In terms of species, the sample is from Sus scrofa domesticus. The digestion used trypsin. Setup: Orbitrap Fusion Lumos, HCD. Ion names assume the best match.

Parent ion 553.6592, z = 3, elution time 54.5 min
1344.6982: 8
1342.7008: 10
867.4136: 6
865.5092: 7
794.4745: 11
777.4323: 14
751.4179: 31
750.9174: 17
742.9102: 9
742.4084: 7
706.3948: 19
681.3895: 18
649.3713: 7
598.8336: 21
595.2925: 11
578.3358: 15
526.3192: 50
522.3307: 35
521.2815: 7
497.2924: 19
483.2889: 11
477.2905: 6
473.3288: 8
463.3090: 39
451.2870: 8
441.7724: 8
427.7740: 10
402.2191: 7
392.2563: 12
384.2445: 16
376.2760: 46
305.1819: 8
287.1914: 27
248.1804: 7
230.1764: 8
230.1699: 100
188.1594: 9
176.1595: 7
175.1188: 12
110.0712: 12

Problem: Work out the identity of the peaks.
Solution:
| m/z | ion |
|---|---|
| 230.1699 | intact tag |
| 376.2760 | y1 |
| 441.7724 | b6^2 |
| 463.3090 | y2 |
| 477.2905 | b7^2 |
| 483.2889 | b2-NH3 |
| 497.2924 | b8-NH3^2 |
| 578.3358 | y3 |
| 598.8336 | b10^2 |
| 649.3713 | y4 |
| 681.3895 | b4-NH3 |
| 706.3948 | y5 |
| 777.4323 | y6 |
| 794.4745 | b5-NH3 |
| 865.5092 | b6-NH3 |

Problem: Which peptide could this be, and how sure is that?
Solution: (+229.16)-NRPTLAAGAN(+0.98)SK(+229.16)
Probability: 0.99
Next best: none found